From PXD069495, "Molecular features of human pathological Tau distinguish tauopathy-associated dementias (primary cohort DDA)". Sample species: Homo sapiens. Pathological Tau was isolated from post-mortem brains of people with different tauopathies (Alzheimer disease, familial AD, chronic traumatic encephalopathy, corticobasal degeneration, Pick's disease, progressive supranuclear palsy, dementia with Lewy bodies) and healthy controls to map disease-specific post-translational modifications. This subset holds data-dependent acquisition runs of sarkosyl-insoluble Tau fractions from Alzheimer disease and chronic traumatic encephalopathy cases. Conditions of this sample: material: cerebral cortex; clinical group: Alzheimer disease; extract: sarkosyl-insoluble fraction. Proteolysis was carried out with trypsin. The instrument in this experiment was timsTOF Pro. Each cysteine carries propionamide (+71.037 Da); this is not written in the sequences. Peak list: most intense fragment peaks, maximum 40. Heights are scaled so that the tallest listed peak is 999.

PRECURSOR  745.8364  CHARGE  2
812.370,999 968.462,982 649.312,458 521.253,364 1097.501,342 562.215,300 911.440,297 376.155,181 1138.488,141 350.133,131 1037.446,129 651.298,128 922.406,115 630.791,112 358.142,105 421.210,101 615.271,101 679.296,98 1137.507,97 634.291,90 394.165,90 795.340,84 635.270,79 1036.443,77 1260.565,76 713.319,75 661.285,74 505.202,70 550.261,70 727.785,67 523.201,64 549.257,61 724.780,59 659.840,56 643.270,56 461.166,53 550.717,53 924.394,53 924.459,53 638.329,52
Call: ETYEGVYQCTAR
Confidence in the match: 0.99
Modifications: only the fixed ones
From protein: Neuronal cell adhesion molecule (NRCAM, Q92823)
Location: 115-126
Observed mass: 1489.658 Da
Peptide ends: one end was not made by the enzyme
Order not fixed by the main ion series: E1-T2, C9-R12
Fragment assignments:
350.133  int YEG
376.155  b3-H2O
394.165  b3
505.202  b4-H2O
521.253  y4
523.201  b4
549.257  y9^2
562.215  b5-H2O
630.791  y10^2
649.312  y5
651.298  a6
661.285  b6-H2O
679.296  b6
795.340  y6-NH3
812.370  y6
911.440  y7
968.462  y8
1097.501  y9
1260.565  y10